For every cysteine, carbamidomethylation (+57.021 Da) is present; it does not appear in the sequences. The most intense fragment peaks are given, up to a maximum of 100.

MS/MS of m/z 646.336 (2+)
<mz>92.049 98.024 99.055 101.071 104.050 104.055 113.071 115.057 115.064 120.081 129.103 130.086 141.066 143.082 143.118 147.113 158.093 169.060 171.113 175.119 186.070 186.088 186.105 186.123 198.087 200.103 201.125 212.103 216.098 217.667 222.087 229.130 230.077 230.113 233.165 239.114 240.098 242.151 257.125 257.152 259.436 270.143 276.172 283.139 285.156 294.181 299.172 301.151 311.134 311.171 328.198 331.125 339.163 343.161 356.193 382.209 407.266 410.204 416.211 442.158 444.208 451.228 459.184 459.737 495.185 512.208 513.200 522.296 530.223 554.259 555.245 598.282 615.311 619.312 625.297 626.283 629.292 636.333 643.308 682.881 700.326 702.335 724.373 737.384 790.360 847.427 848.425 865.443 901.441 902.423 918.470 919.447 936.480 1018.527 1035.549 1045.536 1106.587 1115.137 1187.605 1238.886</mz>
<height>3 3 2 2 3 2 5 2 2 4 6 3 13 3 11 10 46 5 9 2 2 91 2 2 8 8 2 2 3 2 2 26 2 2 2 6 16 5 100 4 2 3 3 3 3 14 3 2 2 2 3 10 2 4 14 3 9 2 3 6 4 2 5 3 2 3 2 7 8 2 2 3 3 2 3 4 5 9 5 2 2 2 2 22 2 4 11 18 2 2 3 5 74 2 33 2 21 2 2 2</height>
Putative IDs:
1) NAAVAQTNDIFK (very strong)
Modifications: none
Molecular formula: C56H90N16O19
Calculated monoisotopic mass: 1290.6568 Da
Cleavages seen: 10 of 11
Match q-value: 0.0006
Neutral mass: 1290.657 Da
Residues the ladder does not order: N1-A2
Explained peaks:
- b(3), 257.125
- b(2), 186.088
- y(8), 936.480
- a(2), 158.093
- y(9), 1035.549
- a(3), 229.130
- y(6), 737.384
- y(10), 1106.587
- y(7), 865.443
- b(3)-NH3, 240.098
- b(4), 356.193
- y(2), 294.181
- int. AV-CO, 143.118
- y(1), 147.113
- int. TND, 331.125
- int. AV, 171.113
- y(5), 636.333
- y(3), 407.266
- int. TN-H2O, 198.087
- int. AQ, 200.103
- y(4), 522.296
- y(1)-H2O, 129.103
- b(3)-H2O, 239.114
- int. AAV, 242.151
- b(2)-NH3, 169.060
- int. QTND, 459.184
- y(8)-NH3, 919.447
- int. NDI, 343.161
- int. TNDI, 444.208
- imm. F, 120.081
- y(7)-H2O, 847.427
- a(4), 328.198
- int. VAQ, 299.172
- int. AA, 143.082
- y(2)-H2O, 276.172
- y(8)-H2O, 918.470
- y(1)-NH3, 130.086
- y(8)-H2O++, 459.737
- int. AQT-H2O, 283.139
- int. TN, 216.098
- b(5)-NH3, 410.204
- int. QT-H2O, 212.103
- int. AQT, 301.151
- imm. Q, 101.071
- int. QT, 230.113
- int. ND, 230.077
- y(5)-NH3, 619.312
- y(9)-NH3, 1018.527
- b(4)-NH3, 339.163

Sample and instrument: Experimental condition: organism: bacterioplankton community (unclassified bacteria); material: seawater, 0.2-3 µm filter fraction (free-living bacteria); setting: coastal North Sea, 1 m depth, spring phytoplankton bloom; time: sampling day 7; time of day: 9 pm (late); fraction: gel slice 20. The peptides come from proteins digested with trypsin. Instrument: Q Exactive, HCD.